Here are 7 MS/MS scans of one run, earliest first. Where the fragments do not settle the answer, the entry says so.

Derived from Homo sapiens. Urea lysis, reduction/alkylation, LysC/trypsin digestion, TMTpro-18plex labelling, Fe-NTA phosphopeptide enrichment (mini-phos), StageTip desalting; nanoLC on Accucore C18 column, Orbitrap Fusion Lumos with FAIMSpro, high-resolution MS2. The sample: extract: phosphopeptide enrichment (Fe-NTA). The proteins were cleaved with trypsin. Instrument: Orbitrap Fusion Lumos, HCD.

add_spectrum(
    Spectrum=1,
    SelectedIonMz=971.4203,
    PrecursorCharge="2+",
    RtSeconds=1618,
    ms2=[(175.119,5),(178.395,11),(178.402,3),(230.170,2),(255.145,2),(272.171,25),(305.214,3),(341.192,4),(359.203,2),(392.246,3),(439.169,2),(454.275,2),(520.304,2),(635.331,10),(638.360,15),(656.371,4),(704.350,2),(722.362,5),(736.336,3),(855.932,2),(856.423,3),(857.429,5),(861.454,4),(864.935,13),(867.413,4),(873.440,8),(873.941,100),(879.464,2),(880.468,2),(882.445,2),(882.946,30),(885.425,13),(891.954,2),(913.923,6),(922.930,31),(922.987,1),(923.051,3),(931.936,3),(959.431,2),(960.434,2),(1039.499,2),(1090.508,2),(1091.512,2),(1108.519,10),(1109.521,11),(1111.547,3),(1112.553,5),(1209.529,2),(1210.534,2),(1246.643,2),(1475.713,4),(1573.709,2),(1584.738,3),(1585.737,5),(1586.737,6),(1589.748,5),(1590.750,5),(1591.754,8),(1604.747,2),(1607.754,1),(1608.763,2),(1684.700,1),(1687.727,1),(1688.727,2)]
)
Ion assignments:
y1: 175.119
y2-NH3: 255.145
y2: 272.171
cleaved tag: 305.214
y3-H3PO4: 341.192
b1: 392.246
y3: 439.169
y4-H3PO4: 454.275
b2: 520.304
b3: 635.331
y6-H3PO4: 638.360
b4-H2O: 704.350
b4: 722.362
y6: 736.336
a5: 857.429
b5-H2O: 867.413
b5: 885.425
y9-H3PO4: 959.431
b7: 1039.499
b8-H3PO4: 1108.519
b8-H3PO4 isotope: 1109.521
y11-H3PO4: 1209.529
y11-H3PO4 isotope: 1210.534
Putative IDs:
1. [TMTpro]-SQDSYPGS[Phospho]PSLS[Phospho]PR 98%
Elemental formula: C70[13C]7H123N19[15N]2O33P2
Theoretical neutral mass: 1940.8243 Da
Bonds covered: 10 of 13
From protein: Ran-binding protein 10 (RANBP10, Q6VN20)
Taxon: Homo sapiens

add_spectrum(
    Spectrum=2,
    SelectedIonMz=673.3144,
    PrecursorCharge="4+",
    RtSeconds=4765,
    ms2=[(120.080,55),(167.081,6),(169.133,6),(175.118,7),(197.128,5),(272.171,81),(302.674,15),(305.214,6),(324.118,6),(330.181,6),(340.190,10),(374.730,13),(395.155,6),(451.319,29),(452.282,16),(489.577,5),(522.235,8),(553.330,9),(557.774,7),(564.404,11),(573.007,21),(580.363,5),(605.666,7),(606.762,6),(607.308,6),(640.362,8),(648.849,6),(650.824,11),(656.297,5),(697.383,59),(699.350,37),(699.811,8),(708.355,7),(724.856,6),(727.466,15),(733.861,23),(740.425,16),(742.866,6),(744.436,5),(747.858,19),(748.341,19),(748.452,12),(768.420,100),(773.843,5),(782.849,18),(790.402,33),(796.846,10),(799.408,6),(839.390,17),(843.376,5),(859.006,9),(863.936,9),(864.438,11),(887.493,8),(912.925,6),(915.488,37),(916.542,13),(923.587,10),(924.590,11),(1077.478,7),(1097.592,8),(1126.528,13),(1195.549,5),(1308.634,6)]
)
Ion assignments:
F immonium: 120.080
y1: 175.118
y2: 272.171
cleaved tag: 305.214
b1: 452.282
b2: 553.330
y9-H3PO4++: 557.774
y9++: 606.762
y10-H3PO4++: 607.308
b3: 640.362
y11-H3PO4++: 650.824
y10++: 656.297
b4: 697.383
y12-H3PO4++: 699.350
y11++: 699.811
a5: 740.425
y12++: 748.341
b5: 768.420
y13-H3PO4++: 782.849
y14-H3PO4++: 839.390
a6: 887.493
y15-H3PO4++: 912.925
b6: 915.488
b8-H3PO4: 1097.592
Putative IDs:
1. [TMTpro]-FTSGAFLS[Phospho]PSVSVQEC[Carbamidomethyl]RT[Phospho]PR 75%
2. [TMTpro]-FTSGAFLS[Phospho]PSVS[Phospho]VQEC[Carbamidomethyl]RTPR 25%
Localization is not certain.
From protein: Nuclear pore complex protein Nup98-Nup96 (NUP98, P52948)
Taxon: Homo sapiens

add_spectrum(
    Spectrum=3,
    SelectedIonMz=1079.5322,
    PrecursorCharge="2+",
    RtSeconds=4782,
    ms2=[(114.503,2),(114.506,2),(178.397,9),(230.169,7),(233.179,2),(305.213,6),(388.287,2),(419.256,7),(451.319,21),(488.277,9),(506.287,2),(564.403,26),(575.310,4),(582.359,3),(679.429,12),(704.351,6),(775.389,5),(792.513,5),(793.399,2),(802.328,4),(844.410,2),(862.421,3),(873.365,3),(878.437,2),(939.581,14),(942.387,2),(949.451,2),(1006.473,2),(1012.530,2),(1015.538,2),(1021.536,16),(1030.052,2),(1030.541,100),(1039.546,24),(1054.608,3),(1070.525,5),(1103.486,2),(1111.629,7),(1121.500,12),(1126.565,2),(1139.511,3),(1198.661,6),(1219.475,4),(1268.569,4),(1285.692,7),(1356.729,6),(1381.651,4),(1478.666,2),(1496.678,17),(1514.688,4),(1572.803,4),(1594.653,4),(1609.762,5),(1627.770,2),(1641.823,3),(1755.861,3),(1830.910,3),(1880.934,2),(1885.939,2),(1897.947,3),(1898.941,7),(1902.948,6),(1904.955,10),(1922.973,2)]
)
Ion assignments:
cleaved tag: 305.213
b1: 419.256
y1: 451.319
b2-H3PO4: 488.277
y2: 564.403
b3-H3PO4: 575.310
y3: 679.429
b4-H3PO4: 704.351
b5-H3PO4: 775.389
y4: 792.513
b4: 802.328
b6-H3PO4: 862.421
b5: 873.365
y5: 939.581
b6-H2O: 942.387
b7-H3PO4: 949.451
b8-H3PO4: 1006.473
p-H3PO4++: 1030.541
y6: 1054.608
p-H2O++: 1070.525
y7: 1111.629
b9-H3PO4: 1121.500
y8: 1198.661
b9: 1219.475
b10-H3PO4: 1268.569
y9: 1285.692
y10: 1356.729
b11-H3PO4: 1381.651
b12-H3PO4: 1496.678
y12: 1572.803
b12: 1594.653
b13-H3PO4: 1609.762
y13-H3PO4: 1641.823
Putative IDs:
1. [TMTpro]-NS[Phospho]SEASSGDFLDLK[TMTpro] 70%
2. [TMTpro]-NSS[Phospho]EASSGDFLDLK[TMTpro] 30%
Localization is not certain.
From protein: Jupiter microtubule associated homolog 1 (JPT1, Q9UK76)
Taxon: Homo sapiens

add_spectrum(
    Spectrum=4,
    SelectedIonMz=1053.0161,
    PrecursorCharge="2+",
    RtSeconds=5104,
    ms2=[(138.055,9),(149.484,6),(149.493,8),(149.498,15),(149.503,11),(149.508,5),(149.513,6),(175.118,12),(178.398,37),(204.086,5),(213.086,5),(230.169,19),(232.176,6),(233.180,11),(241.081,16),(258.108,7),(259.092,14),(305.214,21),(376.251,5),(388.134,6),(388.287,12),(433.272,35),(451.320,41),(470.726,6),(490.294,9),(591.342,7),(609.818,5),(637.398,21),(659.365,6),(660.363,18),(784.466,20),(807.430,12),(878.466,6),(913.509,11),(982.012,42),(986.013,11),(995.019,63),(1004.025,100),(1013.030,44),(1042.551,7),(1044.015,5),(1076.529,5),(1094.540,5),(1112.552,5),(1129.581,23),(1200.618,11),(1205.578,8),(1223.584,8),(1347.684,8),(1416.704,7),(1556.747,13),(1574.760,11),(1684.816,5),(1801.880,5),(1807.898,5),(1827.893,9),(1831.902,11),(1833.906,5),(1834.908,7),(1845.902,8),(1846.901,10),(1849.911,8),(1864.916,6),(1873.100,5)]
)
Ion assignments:
internal EE-H2O: 241.081
internal EE: 259.092
cleaved tag: 305.214
b1: 433.272
y1: 451.320
b2: 490.294
b3: 591.342
y2: 637.398
b4-H3PO4: 660.363
y3: 784.466
b5-H3PO4: 807.430
b6-H3PO4: 878.466
y4: 913.509
p-H3PO4++: 1004.025
y5: 1042.551
p-H2O++: 1044.015
b8-H3PO4: 1094.540
y6-NH3: 1112.552
y6: 1129.581
y7: 1200.618
b9-H3PO4: 1223.584
y8: 1347.684
y9-H3PO4: 1416.704
Putative IDs:
1. [TMTpro]-QGTS[Phospho]FASEEFWK[TMTpro] 99%
Elemental formula: C81[13C]14H140N17[15N]4O30P
Theoretical neutral mass: 2104.0164 Da
Bonds covered: 11 of 11
From protein: Prickle-like protein 1 (PRICKLE1, Q96MT3)
Taxon: Homo sapiens

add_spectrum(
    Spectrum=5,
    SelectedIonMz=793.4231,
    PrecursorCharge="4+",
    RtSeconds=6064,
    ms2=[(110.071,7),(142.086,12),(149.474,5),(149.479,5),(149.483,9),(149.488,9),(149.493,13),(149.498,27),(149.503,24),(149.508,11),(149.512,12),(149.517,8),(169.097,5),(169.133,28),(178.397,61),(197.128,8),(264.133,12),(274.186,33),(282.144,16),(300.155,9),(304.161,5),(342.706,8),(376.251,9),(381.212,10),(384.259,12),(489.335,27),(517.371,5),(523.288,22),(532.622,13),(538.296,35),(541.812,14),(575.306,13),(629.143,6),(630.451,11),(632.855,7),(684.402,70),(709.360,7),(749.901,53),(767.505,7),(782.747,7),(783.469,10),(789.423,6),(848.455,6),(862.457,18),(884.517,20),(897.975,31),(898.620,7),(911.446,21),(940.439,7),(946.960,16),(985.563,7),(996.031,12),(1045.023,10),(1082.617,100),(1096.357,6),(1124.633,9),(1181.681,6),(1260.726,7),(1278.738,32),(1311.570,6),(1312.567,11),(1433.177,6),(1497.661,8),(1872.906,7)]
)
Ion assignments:
H immonium: 110.071
internal AP: 169.097
internal PV-CO: 169.133
internal PV: 197.128
y2: 274.186
internal PTT-H2O: 282.144
internal PTT: 300.155
y6++: 342.706
b1: 376.251
b2: 489.335
y10++: 541.812
b10-H3PO4++: 632.855
y6: 684.402
b12-H3PO4++: 749.901
y7: 783.469
b5-H2O: 848.455
b14-H3PO4++: 862.457
y8: 884.517
b15-H3PO4++: 897.975
b14++: 911.446
b15++: 946.960
y9: 985.563
b17-H3PO4++: 996.031
b17++: 1045.023
y10: 1082.617
y11: 1181.681
y12-H2O: 1260.726
y12: 1278.738
Putative IDs:
1. [TMTpro]-AIPT[Phospho]VNHSGTFSPQAPVPTTVPVVDVR 45%
2. [TMTpro]-AIPTVNHSGTFS[Phospho]PQAPVPTTVPVVDVR 35%
3. [TMTpro]-AIPTVNHSGT[Phospho]FSPQAPVPTTVPVVDVR 15%
4. [TMTpro]-AIPTVNHS[Phospho]GTFSPQAPVPTTVPVVDVR 5%
Localization is not certain.
From protein: Serine/threonine-protein kinase N2 (PKN2, Q16513)
Taxon: Homo sapiens

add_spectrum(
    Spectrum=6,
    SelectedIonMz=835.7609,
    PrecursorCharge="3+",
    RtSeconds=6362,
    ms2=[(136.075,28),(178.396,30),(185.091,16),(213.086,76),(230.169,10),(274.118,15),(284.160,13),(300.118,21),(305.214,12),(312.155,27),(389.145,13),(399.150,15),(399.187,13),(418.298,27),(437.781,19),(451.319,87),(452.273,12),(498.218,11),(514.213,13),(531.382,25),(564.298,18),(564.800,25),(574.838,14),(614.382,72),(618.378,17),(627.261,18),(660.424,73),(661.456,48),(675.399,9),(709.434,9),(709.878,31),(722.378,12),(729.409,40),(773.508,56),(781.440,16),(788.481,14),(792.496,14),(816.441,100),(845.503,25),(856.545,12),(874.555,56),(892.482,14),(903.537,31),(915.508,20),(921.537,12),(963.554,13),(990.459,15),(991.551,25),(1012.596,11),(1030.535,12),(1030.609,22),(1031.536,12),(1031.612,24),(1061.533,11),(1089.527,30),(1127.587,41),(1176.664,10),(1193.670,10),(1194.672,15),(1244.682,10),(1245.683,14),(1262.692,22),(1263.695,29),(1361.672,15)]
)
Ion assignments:
Y immonium: 136.075
internal SP: 185.091
internal PD: 213.086
internal SPD: 300.118
cleaved tag: 305.214
internal PDV: 312.155
internal SPDV: 399.187
b1: 418.298
y1: 451.319
internal PDVSD: 514.213
b2: 531.382
y7++: 564.298
y7++ isotope: 564.800
y2: 614.382
b3: 660.424
y3: 729.409
b4: 773.508
y4: 816.441
b5-H2O: 856.545
b5: 874.555
y5: 915.508
y6: 1030.535
b7-H3PO4: 1030.609
y6 isotope: 1031.536
b7-H3PO4 isotope: 1031.612
y7: 1127.587
b8-H3PO4: 1193.670
Putative IDs:
1. [TMTpro]-LLELTSS[Phospho]YSPDVSDYK[TMTpro] 50%
2. [TMTpro]-LLELTS[Phospho]SYSPDVSDYK[TMTpro] 35%
3. [TMTpro]-LLELTSSYS[Phospho]PDVSDYK[TMTpro] 15%
Localization is not certain.
From protein: Coilin (COIL, P38432)
Taxon: Homo sapiens

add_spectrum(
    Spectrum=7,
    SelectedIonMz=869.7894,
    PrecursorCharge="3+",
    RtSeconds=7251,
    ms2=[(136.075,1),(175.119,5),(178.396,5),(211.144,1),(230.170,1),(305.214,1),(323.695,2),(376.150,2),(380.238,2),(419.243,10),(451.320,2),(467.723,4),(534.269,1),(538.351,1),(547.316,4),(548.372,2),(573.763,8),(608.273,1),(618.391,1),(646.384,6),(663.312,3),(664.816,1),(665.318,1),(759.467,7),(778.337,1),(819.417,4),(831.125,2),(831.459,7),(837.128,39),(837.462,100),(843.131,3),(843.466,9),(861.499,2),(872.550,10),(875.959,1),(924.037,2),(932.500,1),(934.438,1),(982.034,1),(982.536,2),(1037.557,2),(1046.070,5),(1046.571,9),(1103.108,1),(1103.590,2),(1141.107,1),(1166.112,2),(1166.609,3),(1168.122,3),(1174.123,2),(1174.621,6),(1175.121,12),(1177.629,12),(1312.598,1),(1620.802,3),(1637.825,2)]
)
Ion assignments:
y1: 175.119
cleaved tag: 305.214
y3: 419.243
y7++: 467.723
y4: 534.269
b2: 547.316
y9++: 573.763
y10-H3PO4++: 608.273
a3: 618.391
b3: 646.384
y5: 663.312
y11-H3PO4++: 664.816
y11-H3PO4++ isotope: 665.318
b4: 759.467
y6: 778.337
y14-H3PO4++: 819.417
p-H3PO4+++: 837.128
p-H3PO4+++ isotope: 837.462
b5: 872.550
y15-H3PO4++: 875.959
b14-H3PO4++: 924.037
y16-H3PO4++: 932.500
y7: 934.438
y17-H3PO4++: 982.034
y17-H3PO4++ isotope: 982.536
b16-H3PO4++: 1046.070
b16-H3PO4++ isotope: 1046.571
y14-H3PO4: 1637.825
Putative IDs:
1. [TMTpro]-NQVIIPLVLS[Phospho]PDRDEDLMR 99%
Elemental formula: C104[13C]7H189N28[15N]2O37PS
Theoretical neutral mass: 2606.3464 Da
Bonds covered: 11 of 18
From protein: Mediator of RNA polymerase II transcription subunit 8 (MED8, Q96G25)
Taxon: Homo sapiens